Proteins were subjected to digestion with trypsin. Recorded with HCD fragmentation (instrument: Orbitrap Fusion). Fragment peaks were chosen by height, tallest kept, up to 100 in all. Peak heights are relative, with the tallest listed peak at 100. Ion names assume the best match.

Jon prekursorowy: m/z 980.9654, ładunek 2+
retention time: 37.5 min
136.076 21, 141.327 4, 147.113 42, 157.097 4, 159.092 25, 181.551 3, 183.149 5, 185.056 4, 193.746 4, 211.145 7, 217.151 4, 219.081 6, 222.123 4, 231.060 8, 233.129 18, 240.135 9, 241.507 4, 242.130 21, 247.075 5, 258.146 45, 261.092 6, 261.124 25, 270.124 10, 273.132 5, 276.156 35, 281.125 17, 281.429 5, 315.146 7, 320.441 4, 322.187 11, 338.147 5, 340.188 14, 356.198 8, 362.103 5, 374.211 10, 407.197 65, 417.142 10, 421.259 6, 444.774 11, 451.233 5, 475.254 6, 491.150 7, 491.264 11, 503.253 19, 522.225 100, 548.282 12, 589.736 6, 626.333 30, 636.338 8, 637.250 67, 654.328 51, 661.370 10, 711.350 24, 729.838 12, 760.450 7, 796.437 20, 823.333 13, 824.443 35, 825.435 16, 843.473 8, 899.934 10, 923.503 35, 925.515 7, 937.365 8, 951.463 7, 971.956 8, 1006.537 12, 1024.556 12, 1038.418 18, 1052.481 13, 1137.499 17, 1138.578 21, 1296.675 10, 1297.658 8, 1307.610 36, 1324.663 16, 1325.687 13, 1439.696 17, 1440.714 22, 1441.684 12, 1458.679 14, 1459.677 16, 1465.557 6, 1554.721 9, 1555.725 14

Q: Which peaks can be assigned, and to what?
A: {"147.113": "y1 +K", "276.156": "y2 +E", "407.197": "y3 +M", "522.225": "y4 +D", "637.250": "y5 +D", "823.333": "y6 +W", "937.365": "y7 +N", "1038.418": "y8 +T", "1458.679": "y12", "729.838": "y12 2+", "261.124": "b2 +YP", "374.211": "b3 +I", "503.253": "b4 +E", "923.503": "b8", "1024.556": "b9 +T", "1138.578": "b10 +N", "1324.663": "b11 +W", "1439.696": "b12 +D", "1554.721": "b13 +D", "258.146": "y2-H2O", "356.198": "b3-H2O", "1006.537": "b9-H2O", "654.328": "b11-NH3 2+", "711.350": "b12-H2O 2+", "233.129": "a2", "475.254": "a4", "1296.675": "a11", "971.956": "parent-H2O 2+", "183.149": "internal PI-CO", "211.145": "internal PI", "219.081": "internal DM-CO", "231.060": "internal DD", "247.075": "internal DM", "261.092": "internal ME", "340.188": "internal PIE", "362.103": "internal DDM", "417.142": "internal WDD", "421.259": "internal HGII", "136.076": "immonium Y", "159.092": "immonium W", "1459.677": "y12 isotope", "1555.725": "b13 isotope"}

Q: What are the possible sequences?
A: YPIEHGIITNWDDMEK
How sure: 0.99

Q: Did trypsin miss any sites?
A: It has none.

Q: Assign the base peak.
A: The identity of the m/z 522.225 peak is y4: the last 4 residues (DMEK), charge 1+.